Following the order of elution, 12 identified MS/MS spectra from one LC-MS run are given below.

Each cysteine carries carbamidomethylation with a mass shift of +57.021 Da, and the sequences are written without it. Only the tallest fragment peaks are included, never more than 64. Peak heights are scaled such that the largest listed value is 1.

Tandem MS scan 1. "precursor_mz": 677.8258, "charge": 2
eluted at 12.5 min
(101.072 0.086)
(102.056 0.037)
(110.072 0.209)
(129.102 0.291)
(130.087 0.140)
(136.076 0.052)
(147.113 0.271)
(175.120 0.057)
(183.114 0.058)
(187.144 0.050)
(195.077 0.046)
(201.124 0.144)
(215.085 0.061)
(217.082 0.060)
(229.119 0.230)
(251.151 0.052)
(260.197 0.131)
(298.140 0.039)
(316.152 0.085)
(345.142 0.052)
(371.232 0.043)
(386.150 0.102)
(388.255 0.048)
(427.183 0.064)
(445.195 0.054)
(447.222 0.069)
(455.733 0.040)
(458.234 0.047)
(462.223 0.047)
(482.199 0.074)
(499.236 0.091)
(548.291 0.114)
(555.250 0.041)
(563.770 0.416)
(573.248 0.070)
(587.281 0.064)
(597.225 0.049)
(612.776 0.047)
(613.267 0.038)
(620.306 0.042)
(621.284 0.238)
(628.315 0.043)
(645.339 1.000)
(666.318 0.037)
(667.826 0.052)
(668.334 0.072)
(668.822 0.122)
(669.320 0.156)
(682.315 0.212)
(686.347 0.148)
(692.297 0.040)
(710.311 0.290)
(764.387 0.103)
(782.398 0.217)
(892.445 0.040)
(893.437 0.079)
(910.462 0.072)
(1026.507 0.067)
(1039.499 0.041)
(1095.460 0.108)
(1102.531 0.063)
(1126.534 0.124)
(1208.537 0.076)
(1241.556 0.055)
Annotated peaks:
147.113: y1 +K
260.197: y2 +L
388.255: y3 +Q
548.291: y4 +C
645.339: y5 +P
782.398: y6 +H
910.462: y7 +Q
455.733: y7²⁺
1039.499: y8 +E
1126.534: y9 +S
563.770: y9²⁺
1241.556: y10 +D
621.284: y10²⁺
229.119: b2 +LD
316.152: b3 +S
445.195: b4 +E
573.248: b5 +Q
710.311: b6 +H
1095.460: b9 +PCQ
1208.537: b10 +L
129.102: y1-H2O
130.087: y1-NH3
371.232: y3-NH3
628.315: y5-NH3
893.437: y7-NH3
447.222: y7-NH3²⁺
612.776: y10-NH3²⁺
298.140: b3-H2O
427.183: b4-H2O
692.297: b6-H2O
201.124: a2
682.315: a6
668.822: parent-H2O²⁺
217.082: internal SE
345.142: internal SEQ
386.150: internal PCQ
482.199: internal SEQH
499.236: internal PCQL
101.072: imm Q
102.056: imm E
110.072: imm H
669.320: parent-H2O²⁺+i
Top hit: LDSEQHPCQLK - firm, 99%

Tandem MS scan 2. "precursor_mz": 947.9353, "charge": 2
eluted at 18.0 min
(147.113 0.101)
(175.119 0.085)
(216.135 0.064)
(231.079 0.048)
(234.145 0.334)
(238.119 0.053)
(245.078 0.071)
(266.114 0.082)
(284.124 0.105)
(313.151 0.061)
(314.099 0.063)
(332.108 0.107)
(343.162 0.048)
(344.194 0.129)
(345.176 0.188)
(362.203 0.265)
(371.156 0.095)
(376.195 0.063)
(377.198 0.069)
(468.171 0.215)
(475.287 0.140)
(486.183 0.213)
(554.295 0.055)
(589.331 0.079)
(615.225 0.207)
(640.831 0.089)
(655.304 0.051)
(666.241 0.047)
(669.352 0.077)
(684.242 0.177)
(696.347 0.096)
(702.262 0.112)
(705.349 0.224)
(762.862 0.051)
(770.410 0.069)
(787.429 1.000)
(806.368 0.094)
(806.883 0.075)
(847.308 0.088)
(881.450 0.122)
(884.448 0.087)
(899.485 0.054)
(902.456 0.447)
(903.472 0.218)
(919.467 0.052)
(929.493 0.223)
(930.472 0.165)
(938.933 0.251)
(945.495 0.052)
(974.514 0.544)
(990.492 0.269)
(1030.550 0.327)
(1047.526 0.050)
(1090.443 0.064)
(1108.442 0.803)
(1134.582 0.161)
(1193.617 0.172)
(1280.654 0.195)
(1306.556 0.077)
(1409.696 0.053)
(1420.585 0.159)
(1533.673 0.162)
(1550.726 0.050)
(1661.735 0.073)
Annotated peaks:
147.113: y1 +K
234.145: y2 +S
362.203: y3 +Q
475.287: y4 +I
589.331: y5 +N
787.429: y7 +PT
902.456: y8 +D
1030.550: y9 +K
1193.617: y10 +Y
1280.654: y11 +S
640.831: y11²⁺
1409.696: y12 +E
705.349: y12²⁺
762.862: y13²⁺ +D
284.124: b3 +[Gln->pyro-Glu]-QTA
371.156: b4 +S
486.183: b5 +D
615.225: b6 +E
702.262: b7 +S
1108.442: b10 +YKD
1306.556: b12 +PT
1420.585: b13 +N
1533.673: b14 +I
1661.735: b15 +Q
216.135: y2-H2O
344.194: y3-H2O
345.176: y3-NH3
770.410: y7-NH3
884.448: y8-H2O
696.347: y12-H2O²⁺
266.114: b3-H2O
468.171: b5-H2O
684.242: b7-H2O
847.308: b8-H2O
1090.443: b10-H2O
343.162: a4
938.933: parent-H2O²⁺
245.078: internal DE
313.151: internal PTN
314.099: internal SDE-H2O
332.108: internal SDE
554.295: internal PTNIQ
Top hit: [Gln->pyro-Glu]-QTASDESYKDPTNIQSK - firm, 99%

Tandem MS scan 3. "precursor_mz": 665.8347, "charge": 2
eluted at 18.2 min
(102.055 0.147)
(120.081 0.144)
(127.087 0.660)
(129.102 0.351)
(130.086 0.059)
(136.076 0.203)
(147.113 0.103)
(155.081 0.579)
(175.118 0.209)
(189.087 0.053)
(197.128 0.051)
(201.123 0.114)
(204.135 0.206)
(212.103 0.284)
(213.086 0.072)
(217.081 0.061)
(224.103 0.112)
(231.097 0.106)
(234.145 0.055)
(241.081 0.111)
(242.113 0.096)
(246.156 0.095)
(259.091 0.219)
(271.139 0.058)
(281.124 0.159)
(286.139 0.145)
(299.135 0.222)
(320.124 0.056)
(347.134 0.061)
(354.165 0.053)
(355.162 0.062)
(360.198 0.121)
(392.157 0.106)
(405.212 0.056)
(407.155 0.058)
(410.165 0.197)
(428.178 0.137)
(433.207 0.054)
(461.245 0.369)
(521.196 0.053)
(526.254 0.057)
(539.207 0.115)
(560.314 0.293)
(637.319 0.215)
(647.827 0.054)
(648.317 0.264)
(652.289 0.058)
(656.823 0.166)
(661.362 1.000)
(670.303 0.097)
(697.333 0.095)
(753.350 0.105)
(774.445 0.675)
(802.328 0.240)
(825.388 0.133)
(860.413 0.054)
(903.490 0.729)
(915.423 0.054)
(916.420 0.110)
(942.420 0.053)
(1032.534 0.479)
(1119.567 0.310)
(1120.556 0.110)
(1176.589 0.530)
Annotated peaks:
175.118: y1 +R
246.156: y2 +A
360.198: y3 +N
461.245: y4 +T
560.314: y5 +V
661.362: y6 +T
774.445: y7 +L
903.490: y8 +E
1032.534: y9 +E
1119.567: y10 +S
1176.589: y11 +G
637.319: y12²⁺ +P
155.081: b2 +GP
212.103: b3 +G
299.135: b4 +S
428.178: b5 +E
670.303: b7 +EL
281.124: b4-H2O
410.165: b5-H2O
539.207: b6-H2O
652.289: b7-H2O
127.087: a2
271.139: a4
656.823: parent-H2O²⁺
189.087: internal SE-CO
201.123: internal TV
217.081: internal SE
224.103: internal PGS-H2O
231.097: internal EE-CO
241.081: internal EE-H2O
242.113: internal PGS
259.091: internal EE
102.055: imm E
Top hit: GPGSEELTVTNAR - firm, 99%

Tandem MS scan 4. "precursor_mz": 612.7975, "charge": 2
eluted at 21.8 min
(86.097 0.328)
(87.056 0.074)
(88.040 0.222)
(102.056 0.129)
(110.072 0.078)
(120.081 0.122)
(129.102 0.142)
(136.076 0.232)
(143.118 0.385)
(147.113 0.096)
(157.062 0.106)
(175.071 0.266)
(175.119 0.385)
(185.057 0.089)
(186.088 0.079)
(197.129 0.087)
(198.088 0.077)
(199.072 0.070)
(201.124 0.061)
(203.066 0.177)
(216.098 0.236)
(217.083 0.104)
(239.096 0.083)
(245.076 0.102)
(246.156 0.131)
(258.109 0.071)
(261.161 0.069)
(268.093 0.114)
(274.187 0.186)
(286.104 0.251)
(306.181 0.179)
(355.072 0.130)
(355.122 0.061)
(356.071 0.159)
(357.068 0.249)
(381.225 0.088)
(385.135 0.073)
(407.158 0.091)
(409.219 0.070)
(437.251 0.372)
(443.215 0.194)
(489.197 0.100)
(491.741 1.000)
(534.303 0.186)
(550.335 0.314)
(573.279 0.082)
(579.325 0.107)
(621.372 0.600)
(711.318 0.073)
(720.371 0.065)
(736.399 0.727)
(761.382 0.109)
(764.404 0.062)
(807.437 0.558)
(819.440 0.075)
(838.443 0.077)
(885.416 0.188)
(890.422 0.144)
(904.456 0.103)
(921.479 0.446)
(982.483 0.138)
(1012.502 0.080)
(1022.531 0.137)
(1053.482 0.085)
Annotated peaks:
175.119: y1 +R
274.187: y2 +V
437.251: y3 +Y
550.335: y4 +L
621.372: y5 +A
736.399: y6 +D
807.437: y7 +A
921.479: y8 +N
1022.531: y9 +T
203.066: b2 +DS
489.197: b5 +TNA
904.456: y8-NH3
185.057: b2-H2O
286.104: b3-H2O
88.040: a1
175.071: a2
186.088: internal NA
198.088: internal TN-H2O
216.098: internal TN
258.109: internal ADA
86.097: imm L/I
87.056: imm N
136.076: imm Y
Top hit: DSTNADALYVR - firm, 99%

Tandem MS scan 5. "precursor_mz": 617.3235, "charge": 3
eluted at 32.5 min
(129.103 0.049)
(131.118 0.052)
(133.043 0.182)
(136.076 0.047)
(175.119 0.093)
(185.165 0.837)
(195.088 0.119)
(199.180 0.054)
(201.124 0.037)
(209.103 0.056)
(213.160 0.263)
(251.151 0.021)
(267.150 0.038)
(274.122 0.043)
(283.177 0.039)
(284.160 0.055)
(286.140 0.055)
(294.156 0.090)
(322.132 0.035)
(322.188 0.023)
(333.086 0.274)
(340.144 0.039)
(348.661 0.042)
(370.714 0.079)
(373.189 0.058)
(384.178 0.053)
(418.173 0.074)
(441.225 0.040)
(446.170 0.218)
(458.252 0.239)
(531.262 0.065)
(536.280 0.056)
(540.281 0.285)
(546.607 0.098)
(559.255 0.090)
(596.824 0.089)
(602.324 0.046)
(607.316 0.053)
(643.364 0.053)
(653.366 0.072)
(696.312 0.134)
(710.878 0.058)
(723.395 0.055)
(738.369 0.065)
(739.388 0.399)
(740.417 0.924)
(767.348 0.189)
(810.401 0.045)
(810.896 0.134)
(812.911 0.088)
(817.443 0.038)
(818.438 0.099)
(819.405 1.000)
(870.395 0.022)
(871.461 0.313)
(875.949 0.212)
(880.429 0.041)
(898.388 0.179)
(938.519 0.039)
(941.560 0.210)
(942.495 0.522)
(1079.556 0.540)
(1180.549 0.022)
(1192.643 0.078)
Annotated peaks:
175.119: y1 +R
458.252: y3 +PW
643.364: y5 +GK
322.188: y5²⁺
740.417: y6 +P
370.714: y6²⁺
871.461: y7 +M
942.495: y8 +A
1079.556: y9 +H
540.281: y9²⁺
1192.643: y10 +I
596.824: y10²⁺
653.366: y11²⁺ +L
710.878: y12²⁺ +D
739.388: y13²⁺ +G
819.405: y14²⁺ +C
546.607: y14³⁺
875.949: y15²⁺ +L
213.160: b2 +VL
373.189: b3 +C
441.225: y3-NH3
723.395: y6-NH3
810.401: y14-H2O²⁺
810.896: y14-NH3²⁺
185.165: a2
209.103: internal HA
251.151: internal IH
274.122: internal LC
283.177: internal PGK
286.140: internal GDL
333.086: internal CGD
340.144: internal HAM
446.170: internal LCGD
133.043: imm C(cam)
Top hit: VLCGDLIHAMPGKPWR - firm, 99%

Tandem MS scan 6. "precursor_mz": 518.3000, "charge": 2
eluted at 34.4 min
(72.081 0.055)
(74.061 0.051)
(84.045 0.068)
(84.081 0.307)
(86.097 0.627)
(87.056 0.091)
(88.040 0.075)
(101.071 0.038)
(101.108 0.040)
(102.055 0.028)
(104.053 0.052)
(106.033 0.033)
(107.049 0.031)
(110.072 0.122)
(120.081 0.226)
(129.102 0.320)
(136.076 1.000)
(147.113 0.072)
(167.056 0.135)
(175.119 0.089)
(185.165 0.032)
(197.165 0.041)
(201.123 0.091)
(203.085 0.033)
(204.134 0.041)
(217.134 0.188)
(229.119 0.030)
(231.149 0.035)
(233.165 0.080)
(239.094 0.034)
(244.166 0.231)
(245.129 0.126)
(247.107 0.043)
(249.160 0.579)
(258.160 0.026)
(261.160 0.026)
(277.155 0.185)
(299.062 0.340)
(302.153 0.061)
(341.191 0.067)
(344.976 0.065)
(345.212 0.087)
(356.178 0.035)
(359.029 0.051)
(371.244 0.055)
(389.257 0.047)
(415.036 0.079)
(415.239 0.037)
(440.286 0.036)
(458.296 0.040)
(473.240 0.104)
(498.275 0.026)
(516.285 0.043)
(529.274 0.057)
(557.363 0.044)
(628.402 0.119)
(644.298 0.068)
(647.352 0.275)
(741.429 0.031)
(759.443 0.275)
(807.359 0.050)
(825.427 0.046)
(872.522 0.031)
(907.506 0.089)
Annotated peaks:
147.113: y1 +K
244.166: y2 +P
345.212: y3 +T
458.296: y4 +L
557.363: y5 +V
628.402: y6 +A
759.443: y7 +M
872.522: y8 +L
277.155: b2 +YL
129.102: y1-H2O
440.286: y4-H2O
741.429: y7-H2O
249.160: a2
203.085: internal MA
302.153: internal MAV
415.239: internal LMAV
72.081: imm V
74.061: imm T
84.081: imm K-NH3
86.097: imm L/I
101.108: imm K
104.053: imm M
136.076: imm Y
Top hit: YLMAVLTPK - firm, 99%

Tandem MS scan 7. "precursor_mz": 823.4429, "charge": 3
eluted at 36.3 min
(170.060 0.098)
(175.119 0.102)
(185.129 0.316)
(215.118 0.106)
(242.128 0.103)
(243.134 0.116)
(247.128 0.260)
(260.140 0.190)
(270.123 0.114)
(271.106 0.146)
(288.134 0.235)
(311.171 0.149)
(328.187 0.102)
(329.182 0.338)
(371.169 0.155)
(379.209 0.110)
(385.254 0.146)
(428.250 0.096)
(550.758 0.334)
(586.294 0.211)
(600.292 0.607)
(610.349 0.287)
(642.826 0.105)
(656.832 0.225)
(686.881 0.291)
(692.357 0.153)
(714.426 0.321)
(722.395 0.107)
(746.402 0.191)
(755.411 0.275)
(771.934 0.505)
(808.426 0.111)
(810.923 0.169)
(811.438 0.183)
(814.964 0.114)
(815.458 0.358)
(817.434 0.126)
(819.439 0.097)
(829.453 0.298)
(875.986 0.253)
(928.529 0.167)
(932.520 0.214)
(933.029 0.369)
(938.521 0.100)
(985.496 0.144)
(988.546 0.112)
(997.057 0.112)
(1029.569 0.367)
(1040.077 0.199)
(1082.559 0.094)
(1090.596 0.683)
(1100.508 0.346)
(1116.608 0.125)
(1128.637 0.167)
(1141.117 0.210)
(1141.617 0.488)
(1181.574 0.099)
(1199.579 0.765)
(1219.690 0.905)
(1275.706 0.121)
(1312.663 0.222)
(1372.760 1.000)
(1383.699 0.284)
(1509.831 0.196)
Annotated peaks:
175.119: y1 +R
385.254: y3 +PI
714.426: y6 +SNK
829.453: y7 +D
928.529: y8 +V
1029.569: y9 +T
1128.637: y10 +V
1275.706: y11 +F
1372.760: y12 +P
686.881: y12²⁺
1509.831: y13 +H
755.411: y13²⁺
819.439: y14²⁺ +Q
875.986: y15²⁺ +L
932.520: y16²⁺ +L
1040.077: y18²⁺ +SQ
1090.596: y19²⁺ +T
1141.117: y20²⁺ +T
288.134: b2 +WT
811.438: y7-H2O
746.402: y13-H2O²⁺
270.123: b2-H2O
371.169: b3-H2O
810.923: b14-H2O²⁺
260.140: a2
817.434: parent-NH3³⁺
311.171: internal SQL-H2O
329.182: internal SQL
379.209: internal LQH
933.029: y16²⁺+i
1141.617: y20²⁺+i
Top hit: WTTSQLLQHPFVTVDSNKPIR picked at isotope +1 - good, 90%

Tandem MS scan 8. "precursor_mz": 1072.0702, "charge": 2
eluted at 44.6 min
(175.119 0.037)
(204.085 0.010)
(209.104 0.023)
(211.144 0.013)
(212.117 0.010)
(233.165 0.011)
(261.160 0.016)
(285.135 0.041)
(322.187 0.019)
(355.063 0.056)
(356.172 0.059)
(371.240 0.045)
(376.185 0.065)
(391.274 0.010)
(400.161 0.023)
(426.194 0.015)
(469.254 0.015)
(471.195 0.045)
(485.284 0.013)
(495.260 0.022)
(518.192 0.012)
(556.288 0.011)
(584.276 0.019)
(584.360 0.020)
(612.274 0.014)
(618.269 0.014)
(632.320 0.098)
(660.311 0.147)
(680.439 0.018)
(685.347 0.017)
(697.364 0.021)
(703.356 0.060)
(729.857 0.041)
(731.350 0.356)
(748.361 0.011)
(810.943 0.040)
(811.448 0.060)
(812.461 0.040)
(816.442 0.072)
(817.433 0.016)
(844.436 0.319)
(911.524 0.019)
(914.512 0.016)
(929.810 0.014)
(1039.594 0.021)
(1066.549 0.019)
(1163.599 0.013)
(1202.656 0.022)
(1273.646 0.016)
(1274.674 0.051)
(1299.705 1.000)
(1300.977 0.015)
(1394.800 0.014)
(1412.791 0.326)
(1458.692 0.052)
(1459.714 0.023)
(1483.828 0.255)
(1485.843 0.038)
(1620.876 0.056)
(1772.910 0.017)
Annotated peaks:
175.119: y1 +R
371.240: y3 +PV
485.284: y4 +N
584.360: y5 +V
812.461: y7 +VE
911.524: y8 +V
1039.594: y9 +Q
1202.656: y10 +Y
1299.705: y11 +P
1412.791: y12 +L
1483.828: y13 +A
1620.876: y14 +H
810.943: y14²⁺
261.160: b2 +FL
376.185: b3 +D
660.311: b5 +FH
731.350: b6 +A
844.436: b7 +L
1772.910: b15
1394.800: y12-H2O
233.165: a2
632.320: a5
703.356: a6
816.442: a7
209.104: internal HA
211.144: internal LP
285.135: internal FH
322.187: internal HAL
356.172: internal FHA
400.161: internal DFH
469.254: internal FHAL
471.195: internal DFHA
811.448: y14²⁺+i
Top hit: FLDFHALPYQVVEVNPVR - firm, 99%

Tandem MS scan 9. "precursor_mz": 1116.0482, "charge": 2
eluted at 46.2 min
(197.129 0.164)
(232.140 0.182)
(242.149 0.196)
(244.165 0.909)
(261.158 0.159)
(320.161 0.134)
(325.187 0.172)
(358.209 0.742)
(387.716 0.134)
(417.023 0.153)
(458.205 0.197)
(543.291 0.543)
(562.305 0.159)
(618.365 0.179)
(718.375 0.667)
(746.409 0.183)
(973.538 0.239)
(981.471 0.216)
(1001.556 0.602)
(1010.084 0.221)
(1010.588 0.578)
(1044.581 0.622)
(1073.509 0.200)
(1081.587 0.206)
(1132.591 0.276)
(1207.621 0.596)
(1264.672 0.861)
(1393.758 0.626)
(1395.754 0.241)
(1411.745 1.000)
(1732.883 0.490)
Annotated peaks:
244.165: y2 +PK
358.209: y3 +N
618.365: y5 +FI
746.409: y6 +Q
973.538: y8 +VQ
1044.581: y9 +A
1264.672: y11 +GY
1411.745: y12 +F
458.205: b5-H2O
261.158: internal FI
325.187: internal INP
Top hit: FSGPSSEQFGYAVQQFINPK - good, 90%

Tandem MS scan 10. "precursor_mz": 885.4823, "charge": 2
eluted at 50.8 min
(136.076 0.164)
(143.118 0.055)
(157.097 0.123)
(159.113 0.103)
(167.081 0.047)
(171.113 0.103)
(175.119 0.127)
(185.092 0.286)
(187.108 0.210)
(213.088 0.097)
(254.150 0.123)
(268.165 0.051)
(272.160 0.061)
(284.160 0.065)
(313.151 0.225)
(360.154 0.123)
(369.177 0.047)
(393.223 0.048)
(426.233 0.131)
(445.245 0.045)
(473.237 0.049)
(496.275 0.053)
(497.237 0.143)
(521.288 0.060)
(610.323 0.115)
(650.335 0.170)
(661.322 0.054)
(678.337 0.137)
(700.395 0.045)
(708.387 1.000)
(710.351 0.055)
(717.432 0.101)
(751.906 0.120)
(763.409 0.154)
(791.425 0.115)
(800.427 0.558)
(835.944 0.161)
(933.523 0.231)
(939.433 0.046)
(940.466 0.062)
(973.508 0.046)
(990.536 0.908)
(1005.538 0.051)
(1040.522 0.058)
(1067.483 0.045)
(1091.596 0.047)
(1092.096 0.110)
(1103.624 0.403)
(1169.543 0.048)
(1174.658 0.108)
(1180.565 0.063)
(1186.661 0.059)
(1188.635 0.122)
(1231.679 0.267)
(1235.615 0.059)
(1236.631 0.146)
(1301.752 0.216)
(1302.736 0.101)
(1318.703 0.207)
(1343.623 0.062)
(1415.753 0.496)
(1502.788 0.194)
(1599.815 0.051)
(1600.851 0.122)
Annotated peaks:
175.119: y1 +R
393.223: y3 +FA
521.288: y4 +Q
650.335: y5 +E
763.409: y6 +L
933.523: y8 +GL
990.536: y9 +G
1103.624: y10 +I
1174.658: y11 +A
1231.679: y12 +G
1318.703: y13 +S
1415.753: y14 +P
708.387: y14²⁺
1502.788: y15 +S
751.906: y15²⁺
800.427: y16²⁺ +P
835.944: y17²⁺ +A
171.113: b2 +VA
268.165: b3 +P
973.508: y9-NH3
791.425: y16-H2O²⁺
143.118: a2
157.097: internal PS-CO
167.081: internal PS-H2O
185.092: internal PS
313.151: internal PSGA
369.177: internal PSPS
426.233: internal PSGAI
497.237: internal PSPSGA
Top hit: VAPSPSGAIGGLLEQFAR - firm, 99%

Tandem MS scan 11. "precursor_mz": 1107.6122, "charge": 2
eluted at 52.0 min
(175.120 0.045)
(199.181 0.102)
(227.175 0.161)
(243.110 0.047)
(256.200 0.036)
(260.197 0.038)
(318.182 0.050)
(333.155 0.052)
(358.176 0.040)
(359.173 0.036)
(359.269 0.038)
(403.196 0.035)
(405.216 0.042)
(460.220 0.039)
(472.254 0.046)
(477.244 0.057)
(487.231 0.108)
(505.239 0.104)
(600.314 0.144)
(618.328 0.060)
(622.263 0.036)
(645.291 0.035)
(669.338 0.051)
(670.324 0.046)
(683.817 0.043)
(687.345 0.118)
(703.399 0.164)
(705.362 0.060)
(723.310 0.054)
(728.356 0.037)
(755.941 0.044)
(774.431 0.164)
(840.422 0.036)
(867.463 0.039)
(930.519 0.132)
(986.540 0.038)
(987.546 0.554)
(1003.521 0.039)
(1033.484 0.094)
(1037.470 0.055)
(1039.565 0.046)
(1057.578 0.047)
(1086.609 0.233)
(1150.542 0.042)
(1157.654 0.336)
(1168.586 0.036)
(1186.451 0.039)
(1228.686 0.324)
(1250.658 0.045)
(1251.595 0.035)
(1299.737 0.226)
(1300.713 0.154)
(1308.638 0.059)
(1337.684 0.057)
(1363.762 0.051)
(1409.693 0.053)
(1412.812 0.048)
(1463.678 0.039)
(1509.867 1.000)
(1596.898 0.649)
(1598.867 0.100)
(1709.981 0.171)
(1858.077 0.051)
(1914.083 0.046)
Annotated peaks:
260.197: y2 +LK
359.269: y3 +V
703.399: y6 +SQE
774.431: y7 +A
930.519: y9 +GV
987.546: y10 +G
1086.609: y11 +V
1157.654: y12 +A
1228.686: y13 +A
1299.737: y14 +A
1412.812: y15 +L
1509.867: y16 +P
1596.898: y17 +S
1709.981: y18 +L
1914.083: y20 +GF
358.176: b4
505.239: b5 +F
618.328: b6 +L
705.362: b7 +S
986.540: b10 +PLA
1057.578: b11 +A
1598.867: b18
487.231: b5-H2O
600.314: b6-H2O
687.345: b7-H2O
1039.565: b11-H2O
477.244: a5
318.182: internal GFL
333.155: internal QGF
405.216: internal GFLS
Top hit: TAQGFLSPLAAAVGGVASQEVLK - firm, 99%

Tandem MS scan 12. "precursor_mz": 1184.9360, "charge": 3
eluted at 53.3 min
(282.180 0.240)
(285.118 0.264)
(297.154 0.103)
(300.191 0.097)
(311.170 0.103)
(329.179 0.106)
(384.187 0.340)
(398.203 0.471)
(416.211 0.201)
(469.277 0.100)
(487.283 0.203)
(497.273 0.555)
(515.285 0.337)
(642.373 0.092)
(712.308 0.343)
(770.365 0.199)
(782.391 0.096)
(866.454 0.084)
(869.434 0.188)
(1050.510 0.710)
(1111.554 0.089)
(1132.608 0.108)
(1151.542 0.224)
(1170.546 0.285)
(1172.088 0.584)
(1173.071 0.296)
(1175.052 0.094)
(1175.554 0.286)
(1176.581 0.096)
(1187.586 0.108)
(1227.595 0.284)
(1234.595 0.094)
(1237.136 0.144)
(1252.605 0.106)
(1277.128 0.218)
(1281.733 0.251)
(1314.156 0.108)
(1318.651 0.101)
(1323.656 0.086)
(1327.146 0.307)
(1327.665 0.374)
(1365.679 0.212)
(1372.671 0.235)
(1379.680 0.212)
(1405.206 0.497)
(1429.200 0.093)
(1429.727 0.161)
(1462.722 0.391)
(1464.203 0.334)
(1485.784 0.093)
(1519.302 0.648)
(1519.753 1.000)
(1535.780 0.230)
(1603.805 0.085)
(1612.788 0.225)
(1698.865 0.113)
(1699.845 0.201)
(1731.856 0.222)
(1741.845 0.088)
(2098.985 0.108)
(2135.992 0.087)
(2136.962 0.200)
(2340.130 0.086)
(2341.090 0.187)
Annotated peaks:
712.308: y5
1050.510: y8 +PQL
1151.542: y9 +T
1252.605: y10 +T
1365.679: y11 +L
1535.780: y13 +GL
1698.865: y14 +Y
2340.130: y20
1170.546: y20²⁺
1327.146: y23²⁺ +TVL
1405.206: y25²⁺ +GV
1462.722: y26²⁺ +D
329.179: b3 +LSQ
416.211: b4 +S
515.285: b5 +V
1234.595: y10-H2O
1318.651: y23-NH3²⁺
1603.805: y29-NH3²⁺
311.170: b3-H2O
398.203: b4-H2O
497.273: b5-H2O
782.391: b8-H2O
487.283: a5
282.180: internal SVI-H2O
300.191: internal SVI
770.365: internal PQLHYM
Top hit: LSQSVIDGVTVLGGQFHDYGLLTTPQLHYMVY picked at isotope +1 - good, 85% / something else - speculative, 15%

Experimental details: The sample was prepared from Homo sapiens. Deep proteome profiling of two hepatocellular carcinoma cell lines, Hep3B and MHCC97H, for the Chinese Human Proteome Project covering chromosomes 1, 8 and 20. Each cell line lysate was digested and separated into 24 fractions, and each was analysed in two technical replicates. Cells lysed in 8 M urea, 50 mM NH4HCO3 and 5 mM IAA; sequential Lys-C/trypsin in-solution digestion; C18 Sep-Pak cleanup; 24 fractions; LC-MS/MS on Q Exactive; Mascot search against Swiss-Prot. Sample details: run type: fraction series; strain: Hep3B; material: cells; health: hepatocellular carcinoma; method: Q Exactive, data-dependent LC-MS/MS; fraction: fraction 18. The fragmentation method was HCD.